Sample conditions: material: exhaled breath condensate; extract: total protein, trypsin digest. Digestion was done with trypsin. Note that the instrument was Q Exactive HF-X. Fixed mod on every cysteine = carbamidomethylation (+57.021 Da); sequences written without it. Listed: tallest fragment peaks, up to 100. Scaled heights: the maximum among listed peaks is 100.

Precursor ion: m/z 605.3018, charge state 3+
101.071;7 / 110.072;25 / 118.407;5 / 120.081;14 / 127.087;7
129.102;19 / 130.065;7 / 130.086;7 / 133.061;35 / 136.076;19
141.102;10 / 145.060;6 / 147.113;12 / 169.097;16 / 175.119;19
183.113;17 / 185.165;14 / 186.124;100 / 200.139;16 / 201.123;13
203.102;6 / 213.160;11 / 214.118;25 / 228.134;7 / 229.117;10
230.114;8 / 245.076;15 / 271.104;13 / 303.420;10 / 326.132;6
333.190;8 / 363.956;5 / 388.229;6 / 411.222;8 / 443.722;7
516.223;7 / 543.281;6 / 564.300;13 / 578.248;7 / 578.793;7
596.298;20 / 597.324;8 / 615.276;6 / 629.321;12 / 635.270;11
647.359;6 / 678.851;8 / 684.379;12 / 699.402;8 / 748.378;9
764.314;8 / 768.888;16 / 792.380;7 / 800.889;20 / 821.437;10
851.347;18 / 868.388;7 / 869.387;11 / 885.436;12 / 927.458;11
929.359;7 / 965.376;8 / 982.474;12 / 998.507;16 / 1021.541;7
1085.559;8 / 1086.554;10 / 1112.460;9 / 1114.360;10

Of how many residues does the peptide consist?
Residues: 17.

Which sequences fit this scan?
1. NVDEVTASLHNM(+15.99)VAAAR, 99%

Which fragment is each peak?
186.124 a2; 110.072 imm. H; 214.118 b2; 800.889 y15++; 175.119 y1; 768.888 y15-CH4SO++; 998.507 y9; 885.436 y8; 684.379 y7-CH4SO; 629.321 y12++; 821.437 y8-CH4SO; 1086.554 y10 13C; 748.378 y7; 597.324 y12-CH4SO++; 1085.559 y10; 678.851 y13++; 578.793 y11++; 792.380 y15-NH3++; 543.281 y10++; 388.229 y4
Probable second peptide in the scan: VGGFSEGGCWR/2 at m/z 606.27, with 578.248 y4; 635.270 y5; 764.314 y6; 851.347 y7; 1112.460 y10